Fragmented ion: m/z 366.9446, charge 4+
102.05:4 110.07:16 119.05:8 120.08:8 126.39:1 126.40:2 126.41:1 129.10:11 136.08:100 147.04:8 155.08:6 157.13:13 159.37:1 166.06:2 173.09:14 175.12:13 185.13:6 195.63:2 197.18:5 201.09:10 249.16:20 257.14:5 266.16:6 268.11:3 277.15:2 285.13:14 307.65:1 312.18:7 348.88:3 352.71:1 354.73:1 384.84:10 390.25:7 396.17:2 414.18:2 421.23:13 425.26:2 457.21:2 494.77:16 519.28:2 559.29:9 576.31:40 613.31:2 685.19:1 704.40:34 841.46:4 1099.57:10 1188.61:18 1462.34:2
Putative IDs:
1) YLAEFHKGESKR: confident
PTMs: none
Molecular formula: C66H101N19O19
Precursor error: -1.9 ppm
Bonds covered: 8 of 11
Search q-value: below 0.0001
Observed mass: 1463.749 Da
Stretches of unproven order: Y1-L2, G8-E9, S10-K11
Matched peaks:
  136.08 imm. Y
  576.31 y(5)
  704.40 y(6)
  249.16 a(2)
  1188.61 y(10)
  494.77 y(8)^2
  110.07 imm. H
  285.13 int(FH)
  173.09 int(AE-CO)
  175.12 y(1)
  421.23 y(7)^2
  157.13 int(LA-CO)
  201.09 int(AE)
  1099.57 y(9)-H2O
  559.29 y(9)^2
  120.08 imm. F
  390.25 y(3)
  266.16 int(HK)
  185.13 int(LA)
  257.14 int(FH-CO)
  841.46 y(7)
  102.05 imm. E
  195.63 y(3)^2
  396.17 int(EFH-H2O)
  414.18 int(EFH)
  277.15 b(2)
  352.71 y(6)^2

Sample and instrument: Source species: Sordaria macrospora. Conditions of this sample: strain: R19027 (wild type); genotype: wild type; genome: PRJNA391581; material: mycelium; time: 7 days; medium: BMM liquid medium; method: trypsin digestion, pH 8. Digestion: trypsin.